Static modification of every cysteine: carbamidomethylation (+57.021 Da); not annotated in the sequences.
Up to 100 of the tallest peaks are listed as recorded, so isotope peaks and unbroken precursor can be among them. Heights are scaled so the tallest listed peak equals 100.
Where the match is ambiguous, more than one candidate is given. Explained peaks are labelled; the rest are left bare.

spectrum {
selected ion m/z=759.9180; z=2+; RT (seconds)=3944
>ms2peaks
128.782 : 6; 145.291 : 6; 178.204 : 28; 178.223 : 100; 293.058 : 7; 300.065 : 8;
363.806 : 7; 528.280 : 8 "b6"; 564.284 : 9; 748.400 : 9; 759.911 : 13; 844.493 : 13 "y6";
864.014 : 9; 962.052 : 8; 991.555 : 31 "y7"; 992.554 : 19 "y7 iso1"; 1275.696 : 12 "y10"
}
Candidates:
1. SGVGNIFIK(gg)NLDK (very likely)
Modifications: a diglycine remnant of ubiquitin on K9 | Formula: C67H111N19O21 | Monoisotopic mass: 1517.8202 Da | Precursor error: +0.8 ppm | Explained intensity: 28% | Bonds covered: 3 of 12 | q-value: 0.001 | Residues whose order the peaks leave open: S1-V3, G4-I6, I8-K13

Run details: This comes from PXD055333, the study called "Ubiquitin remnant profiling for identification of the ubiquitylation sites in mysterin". The sample was taken from Homo sapiens. The sample: strain: HEK293T; material: cells; extract: K-ε-GG ubiquitin remnant peptide enrichment. Proteolysis was carried out with trypsin. Fragmentation by HCD; spectra measured on Orbitrap Fusion Lumos.